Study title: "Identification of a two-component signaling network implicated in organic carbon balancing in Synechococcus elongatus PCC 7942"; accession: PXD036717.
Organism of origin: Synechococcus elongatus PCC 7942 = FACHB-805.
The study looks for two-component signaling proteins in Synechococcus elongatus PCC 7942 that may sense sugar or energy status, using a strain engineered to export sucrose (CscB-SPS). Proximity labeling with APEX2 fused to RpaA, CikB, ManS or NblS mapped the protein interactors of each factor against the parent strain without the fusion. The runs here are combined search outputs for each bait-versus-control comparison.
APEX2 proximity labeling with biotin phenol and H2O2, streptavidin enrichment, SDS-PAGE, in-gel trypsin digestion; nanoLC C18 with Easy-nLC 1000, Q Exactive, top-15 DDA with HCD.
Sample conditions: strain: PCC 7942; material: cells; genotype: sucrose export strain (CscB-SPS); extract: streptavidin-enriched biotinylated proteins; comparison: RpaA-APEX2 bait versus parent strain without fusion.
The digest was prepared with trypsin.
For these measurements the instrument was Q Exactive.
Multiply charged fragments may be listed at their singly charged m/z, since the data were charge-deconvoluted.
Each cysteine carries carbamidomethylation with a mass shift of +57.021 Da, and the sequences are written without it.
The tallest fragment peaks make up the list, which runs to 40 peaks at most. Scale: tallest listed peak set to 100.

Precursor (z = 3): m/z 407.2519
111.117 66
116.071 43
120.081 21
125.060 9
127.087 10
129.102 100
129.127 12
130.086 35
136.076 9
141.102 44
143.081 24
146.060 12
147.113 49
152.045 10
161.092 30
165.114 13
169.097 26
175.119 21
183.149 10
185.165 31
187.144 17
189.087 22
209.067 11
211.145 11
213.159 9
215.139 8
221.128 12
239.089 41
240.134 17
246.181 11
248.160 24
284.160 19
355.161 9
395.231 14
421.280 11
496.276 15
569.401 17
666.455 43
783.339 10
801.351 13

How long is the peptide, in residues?
Its length is 12 residues.

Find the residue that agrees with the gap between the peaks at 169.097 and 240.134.
Delta = 71.037; match: alanine (A) (residue mass 71.037).

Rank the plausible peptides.
- APAGEKPPLLVK: almost certain

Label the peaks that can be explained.
129.10: y1-H2O
130.09: y1-NH3
141.10: a2
147.11: y1
169.10: b2
240.13: b3
246.18: y2
355.16: internal PAGE
421.28: internal PPLL
569.40: y5
666.46: y6

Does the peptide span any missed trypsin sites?
Zero missed sites.

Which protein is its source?
Probable peptidase (Synpcc7942_2053, Q31LI6), residues 395 to 406; the same sequence is also encoded elsewhere (other genes: 1).